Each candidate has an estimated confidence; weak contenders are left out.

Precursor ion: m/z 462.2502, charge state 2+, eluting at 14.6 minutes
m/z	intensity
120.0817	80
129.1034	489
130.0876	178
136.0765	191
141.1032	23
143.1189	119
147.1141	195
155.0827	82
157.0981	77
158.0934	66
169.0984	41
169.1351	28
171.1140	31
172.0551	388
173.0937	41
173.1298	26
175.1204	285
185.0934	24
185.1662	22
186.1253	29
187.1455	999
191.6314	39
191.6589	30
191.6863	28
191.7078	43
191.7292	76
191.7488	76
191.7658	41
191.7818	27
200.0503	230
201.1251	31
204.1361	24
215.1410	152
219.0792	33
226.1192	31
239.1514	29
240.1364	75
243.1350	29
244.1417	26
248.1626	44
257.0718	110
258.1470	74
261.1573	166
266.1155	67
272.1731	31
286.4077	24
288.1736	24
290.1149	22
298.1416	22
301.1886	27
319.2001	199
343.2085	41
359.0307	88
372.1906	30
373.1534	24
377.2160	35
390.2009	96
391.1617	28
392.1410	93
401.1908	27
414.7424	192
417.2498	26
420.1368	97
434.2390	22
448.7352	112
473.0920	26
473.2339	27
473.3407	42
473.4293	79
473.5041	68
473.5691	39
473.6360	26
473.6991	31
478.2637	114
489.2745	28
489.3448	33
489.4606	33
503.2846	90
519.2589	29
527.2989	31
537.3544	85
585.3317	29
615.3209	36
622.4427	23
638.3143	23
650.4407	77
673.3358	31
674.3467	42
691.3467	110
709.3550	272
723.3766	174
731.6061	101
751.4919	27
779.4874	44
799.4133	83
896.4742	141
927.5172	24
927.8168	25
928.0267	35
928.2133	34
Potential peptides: {"TLATW[+31.9898]ATK": "strong"}
PTMs: dioxidation on W5
Chemical formula: C41H66N10O14
Intensity explained: 33%
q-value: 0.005
From protein: Importin subunit beta-1 (KPNB1, Q14974)
Residues: 860-867
Order not shown by the fragments: T1-L2, T4-W5
Fragment annotation:
ion	m/z
y1-H2O	129.1034
y1-NH3	130.0876
y1	147.1141
a2	187.1455
b2	215.1410
y2	248.1626
y3-H2O	301.1886
y3	319.2001
int(ATW[+31.9898]-H2O)	373.1534
int(ATW[+31.9898])	391.1617
y4-H2O	519.2589
y5	638.3143
y6-H2O	691.3467
y6	709.3550

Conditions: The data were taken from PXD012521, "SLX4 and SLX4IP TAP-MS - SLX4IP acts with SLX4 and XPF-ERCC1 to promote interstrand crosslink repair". This sample is of Homo sapiens origin. Streptavidin then S-protein bead tandem affinity purification from HEK293T lysates; SDS-PAGE, in-gel trypsin digestion; nanoLC (Reprosil C18, 75-min gradient) on Q Exactive Plus, data-dependent MS/MS. Experimental condition: strain: HEK293T; material: cells; treatment: untreated; extract: tandem affinity purification (streptavidin and S-protein beads). Peptides were produced with trypsin as the protease. Fragmentation method: HCD.